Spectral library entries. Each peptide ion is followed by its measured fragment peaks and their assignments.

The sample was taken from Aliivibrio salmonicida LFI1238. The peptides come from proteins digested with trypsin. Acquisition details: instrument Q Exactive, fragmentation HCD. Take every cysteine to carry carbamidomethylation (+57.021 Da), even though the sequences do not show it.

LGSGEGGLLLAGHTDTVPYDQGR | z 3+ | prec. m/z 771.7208
1. 171.113 28 [b2]
2. 175.119 10 [y1]
3. 187.071 13 [internal GE]
4. 213.123 6
5. 228.134 9 [internal GGL]
6. 256.093 6
7. 258.145 9 [b3]
8. 313.114 7
9. 331.125 7 [internal GSGE]
10. 341.218 6 [internal GGLL]
11. 360.199 59 [y3]
12. 368.175 11 [y6++]
13. 370.136 6
14. 426.198 6 [b5-H2O]
15. 475.226 8 [y4]
16. 483.222 7 [b6-H2O]
17. 540.240 9 [b7-H2O]
18. 635.795 6 [y11-H2O++]
19. 638.290 7 [y5]
20. 644.800 6 [y11++]
21. 645.301 6 [y11++ isotope]
22. 653.325 7 [b8-H2O]
23. 664.304 7 [y12-H2O++]
24. 735.342 100 [y6]
25. 765.370 10 [y14++]
26. 821.913 11 [y15++]
27. 834.409 11 [y7]
28. 835.459 13
29. 906.968 6 [y17++]
30. 935.463 31 [y8]
31. 935.978 21
32. 1028.509 6 [y20++]
33. 1050.483 18 [y9]
34. 1072.024 7 [y21++]
35. 1100.536 10 [y22++]
36. 1151.532 28 [y10]
37. 1288.592 9 [y11]
38. 1345.612 22 [y12]
39. 1416.652 20 [y13]
40. 1529.736 8 [y14]
Confidence in the match: 0.99

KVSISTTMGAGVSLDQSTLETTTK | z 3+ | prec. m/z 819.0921
1. 173.129 71 [internal SI-CO]
2. 175.119 20
3. 187.108 14 [internal VS]
4. 201.123 40 [internal SI]
5. 226.118 41 [internal GVS-H2O]
6. 244.093 30 [internal DQ]
7. 244.129 26 [internal GVS]
8. 248.160 30 [y2]
9. 272.124 18
10. 316.151 28 [internal SLD]
11. 331.220 23
12. 349.208 43 [y3]
13. 414.235 14
14. 428.286 24 [b4]
15. 450.256 80 [y4]
16. 513.304 20
17. 579.298 49 [y5]
18. 692.383 40 [y6]
19. 793.430 52 [y7]
20. 848.457 14 [b8]
21. 880.463 85 [y8]
22. 905.481 25 [b9]
23. 939.456 32
24. 971.450 23
25. 976.515 41 [b10]
26. 987.513 19
27. 989.497 20
28. 991.495 34 [y9-NH3]
29. 1008.520 35 [y9]
30. 1015.526 18 [b11-H2O]
31. 1033.535 87 [b11]
32. 1106.528 21 [y10-NH3]
33. 1123.548 100 [y10]
34. 1132.607 35 [b12]
35. 1201.623 21 [b13-H2O]
36. 1219.633 24 [b13]
37. 1221.618 17
38. 1236.632 29 [y11]
39. 1305.655 14 [y12-H2O]
40. 1323.665 78 [y12]
Confidence in the match: 0.99

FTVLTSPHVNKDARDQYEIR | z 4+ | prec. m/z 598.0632
1. 173.128 20 [internal TV-CO]
2. 175.119 22 [y1]
3. 176.107 55
4. 185.165 22 [internal VL-CO]
5. 187.144 10 [internal LT-CO]
6. 197.128 9 [internal LT-H2O]
7. 199.180 14
8. 201.123 13 [internal TV]
9. 213.160 11 [internal VL]
10. 215.139 11 [internal LT]
11. 221.128 44 [a2]
12. 227.175 9
13. 231.113 37 [b2-H2O]
14. 235.119 26 [internal PH]
15. 249.123 26 [b2]
16. 274.187 9
17. 288.203 46 [y2]
18. 330.181 16 [b3-H2O]
19. 525.770 100 [y8++]
20. 548.613 18 [y13+++]
21. 580.964 34 [y14+++]
22. 583.283 15 [y9++]
23. 610.308 9
24. 633.357 10
25. 643.657 14 [y16+++]
26. 681.352 16 [y17+++]
27. 691.351 7 [internal PHVNKD]
28. 704.353 11 [y11++]
29. 708.371 10 [y5]
30. 714.375 9 [y18+++]
31. 714.708 14 [y18+++ isotope]
32. 753.886 15 [y12++]
33. 762.382 10
34. 763.327 8
35. 822.417 10 [y13++]
36. 840.384 9
37. 870.942 30 [y14++]
38. 914.458 12 [y15++]
39. 964.982 17 [y16++]
40. 1050.532 11 [y8]
Confidence in the match: 0.99

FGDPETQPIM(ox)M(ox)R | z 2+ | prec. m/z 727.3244
1. 101.071 14 [Q immonium]
2. 110.072 20
3. 120.081 97 [F immonium]
4. 129.102 16
5. 175.119 22 [y1]
6. 177.102 9 [a2]
7. 185.092 10
8. 195.077 7
9. 197.128 10
10. 199.108 44
11. 205.097 17 [b2]
12. 212.103 8
13. 213.087 18
14. 227.102 75
15. 230.113 14
16. 310.139 17 [internal PET-H2O]
17. 320.124 33 [b3]
18. 328.150 31 [internal PET]
19. 345.176 11
20. 405.191 11 [y3-CH4SO]
21. 438.199 12
22. 456.208 20 [internal PETQ]
23. 469.189 10 [y3]
24. 526.762 13
25. 535.769 26 [y9-CH4SO++]
26. 551.330 42
27. 558.762 9 [y9-H2O++]
28. 559.261 10 [y9-H2O++ isotope]
29. 567.768 37 [y9++]
30. 615.328 97 [y5-CH4SO]
31. 679.327 100 [y5]
32. 679.387 7
33. 743.384 19 [y6-CH4SO]
34. 775.323 10 [b7]
35. 780.437 14
36. 807.382 15 [y6]
37. 844.433 27 [y7-CH4SO]
38. 908.433 21 [y7]
39. 973.472 10 [y8-CH4SO]
40. 1070.527 10 [y9-CH4SO]
Confidence in the match: 0.99

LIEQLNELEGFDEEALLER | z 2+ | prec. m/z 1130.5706
1. 175.119 29 [y1]
2. 199.180 54 [a2]
3. 227.175 44 [b2]
4. 228.134 9 [internal LN]
5. 240.098 32 [internal EQ-H2O]
6. 242.150 9 [internal QL]
7. 243.134 14 [internal IE]
8. 244.093 13 [internal NE]
9. 258.108 32 [internal EQ]
10. 304.161 21 [y2]
11. 339.166 10 [internal LNE-H2O]
12. 353.182 17 [internal IEQ-H2O]
13. 356.218 18 [b3]
14. 357.176 20 [internal LNE]
15. 371.192 29 [internal IEQ]
16. 373.244 10
17. 417.245 27 [y3]
18. 468.208 14
19. 484.276 28 [b4]
20. 530.329 17 [y4]
21. 596.266 11
22. 597.360 11 [b5]
23. 601.366 27 [y5]
24. 730.408 16 [y6]
25. 823.419 8 [b7-NH3]
26. 840.445 10 [b7]
27. 859.451 35 [y7]
28. 974.478 30 [y8]
29. 1121.547 16 [y9]
30. 1178.568 100 [y10]
31. 1289.600 17 [y11-H2O]
32. 1307.611 65 [y11]
33. 1420.695 51 [y12]
34. 1511.718 10
35. 1512.721 12 [b13-H2O]
36. 1531.730 9 [y13-H2O]
37. 1549.737 22 [y13]
38. 1646.756 9 [y14-NH3]
39. 1663.780 50 [y14]
40. 1776.867 19 [y15]
Confidence in the match: 0.99